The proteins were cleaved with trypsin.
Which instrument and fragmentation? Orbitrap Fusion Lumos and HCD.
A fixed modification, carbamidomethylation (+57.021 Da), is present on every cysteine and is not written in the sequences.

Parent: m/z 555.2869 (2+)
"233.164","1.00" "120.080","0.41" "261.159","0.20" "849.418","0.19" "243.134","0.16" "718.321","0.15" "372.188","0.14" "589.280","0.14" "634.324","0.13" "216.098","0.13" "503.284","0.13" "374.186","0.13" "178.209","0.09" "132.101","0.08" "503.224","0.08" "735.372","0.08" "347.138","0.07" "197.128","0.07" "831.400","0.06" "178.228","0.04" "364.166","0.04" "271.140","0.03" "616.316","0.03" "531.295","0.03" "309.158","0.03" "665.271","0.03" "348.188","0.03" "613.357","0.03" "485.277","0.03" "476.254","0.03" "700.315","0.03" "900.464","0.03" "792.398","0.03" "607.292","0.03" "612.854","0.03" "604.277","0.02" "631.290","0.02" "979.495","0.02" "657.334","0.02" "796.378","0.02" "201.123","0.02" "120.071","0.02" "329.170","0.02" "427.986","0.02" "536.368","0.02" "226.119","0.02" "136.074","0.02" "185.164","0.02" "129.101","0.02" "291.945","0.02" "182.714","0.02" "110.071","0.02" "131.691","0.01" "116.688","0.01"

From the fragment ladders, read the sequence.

A precursor at m/z 555.2869 with charge 2+ means a neutral mass of 1108.559 Da.

Series: y; read from: C-terminus; start: water plus a proton (19.018):
y1 132.101: +113.083 = L/I
y? 503.284: +371.183 = a gap, not read here
y? 634.324: +131.040 = M
End of the y ladder to MH+: 475.24 = a gap, not read here

b ladder, starting at 1.007 for a proton, read from the N-terminus:
b2 261.159: +260.152 = tentatively F + L/I, order unknown
b3 348.188: +87.029 = S
b4 476.254: +128.066 = Q
b5 607.292: +131.038 = M
b? 849.418: +242.126 = tentatively E + L/I, or K + N, order unknown
Spacing between the final b ion and MH+ minus water: 242.14 = tentatively E + L/I, or K + N, order unknown

Between the cleavages of b 849.418 and y 132.101, by the precursor mass: 129.05 = E

Reading, N- to C-terminus: (260.152 Da)SQM(242.126 Da)EL (unresolved stretches are given as masses). Each L may be isoleucine.

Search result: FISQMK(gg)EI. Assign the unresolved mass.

260.152: FI, 260.152 by calculation
242.126: K(gg), 242.138 by calculation
Total: 1108.559 Da calculated, 1108.559 Da from the precursor.

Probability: 0.99
Peak identities:
a2: 233.164
imm(F): 120.080
b2: 261.159
b6: 849.418
y2-18: 243.134
int(K(gg)E): 372.188
b5-18: 589.280
y4: 634.324
int(SQ): 216.098
y3: 503.284
int(MK(gg)): 374.186
y1: 132.101
int(SQM): 347.138
y6-18: 831.400
y4-18: 616.316
y4-17^2+: 309.158
b3: 348.188
y3-18: 485.277
b4: 476.254
b5: 607.292
int(QMK(gg)E): 631.290
int(IS): 201.123